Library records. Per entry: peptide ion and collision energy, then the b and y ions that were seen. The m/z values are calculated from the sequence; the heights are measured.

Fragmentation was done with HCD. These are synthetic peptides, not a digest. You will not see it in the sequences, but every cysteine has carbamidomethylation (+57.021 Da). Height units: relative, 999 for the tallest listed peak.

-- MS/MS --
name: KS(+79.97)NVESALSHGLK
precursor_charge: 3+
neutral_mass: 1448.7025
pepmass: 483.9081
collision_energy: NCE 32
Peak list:
[147.113:220] <y1>;
[159.113:30] <y3++>;
[227.642:60] <y4++>;
[260.197:30] <y2>;
[271.158:100] <y5++>;
[296.101:30] <b2>;
[317.218:340] <y3>;
[319.631:20] <b5++>;
[327.700:130] <y6++>;
[363.147:20] <b6++>;
[363.219:70] <y7++>;
[406.735:70] <y8++>;
[410.144:50] <b3>;
[454.277:360] <y4>;
[509.212:170] <b4>;
[541.309:999] <y5>;
[567.253:20] <b10++>;
[595.764:30] <b11++>;
[638.255:70] <b5>;
[654.393:679] <y6>;
[725.287:100] <b6>;
[725.430:280] <y7>;
[796.324:100] <b7>;
[812.462:519] <y8>;
[941.505:160] <y9>

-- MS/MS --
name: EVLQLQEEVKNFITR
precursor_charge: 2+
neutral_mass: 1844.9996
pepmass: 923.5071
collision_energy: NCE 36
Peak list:
[175.119:240] <y1>;
[229.118:969] <b2>;
[276.167:170] <y2>;
[342.202:270] <b3>;
[389.251:130] <y3>;
[470.261:210] <b4>;
[536.319:180] <y4>;
[568.309:30] <y9++>;
[583.345:90] <b5>;
[632.338:80] <y10++>;
[650.362:420] <y5>;
[688.880:120] <y11++>;
[752.910:40] <y12++>;
[778.457:549] <y6>;
[809.452:70] <y13++>;
[877.525:509] <y7>;
[1006.568:629] <y8>;
[1135.611:969] <y9>;
[1263.669:999] <y10>;
[1376.753:909] <y11>;
[1504.812:240] <y12>;
[1617.896:100] <y13>

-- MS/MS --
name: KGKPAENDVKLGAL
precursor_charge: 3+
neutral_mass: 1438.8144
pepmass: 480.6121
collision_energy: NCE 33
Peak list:
[132.102:999] <y1>;
[186.124:212] <b2>;
[203.139:212] <y2>;
[241.658:30] <b5++>;
[260.160:61] <y3>;
[306.179:61] <b6++>;
[314.219:121] <b3>;
[363.201:61] <b7++>;
[373.245:91] <y4>;
[415.243:30] <y8++>;
[420.714:166] <b8++>;
[470.248:61] <b9++>;
[482.309:45] <b5>;
[501.340:454] <y5>;
[534.296:76] <b10++>;
[563.809:378] <y11++>;
[590.838:61] <b11++>;
[600.408:287] <y6>;
[611.351:166] <b6>;
[619.349:61] <b12++>;
[627.856:30] <y12++>;
[654.867:76] <b13++>;
[656.367:287] <y13++>;
[715.435:182] <y7>;
[725.394:30] <b7>;
[829.478:106] <y8>;
[840.421:61] <b8>;
[939.489:136] <b9>;
[958.520:30] <y9>;
[1029.557:15] <y10>;
[1126.610:45] <y11>

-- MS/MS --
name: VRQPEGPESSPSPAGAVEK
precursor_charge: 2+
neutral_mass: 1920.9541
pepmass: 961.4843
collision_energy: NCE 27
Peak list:
[256.177:333] <b2>;
[276.155:666] <y2>;
[375.224:333] <y3>;
[384.235:666] <b3>;
[610.331:666] <b5>;
[671.372:666] <y7>;
[774.376:666] <b16++>;
[823.910:666] <b17++>;
[855.457:333] <y9>;
[888.432:999] <b18++>;
[893.448:333] <b8>;
[1067.512:666] <b10>;
[1251.596:666] <b12>;
[1312.638:666] <y14>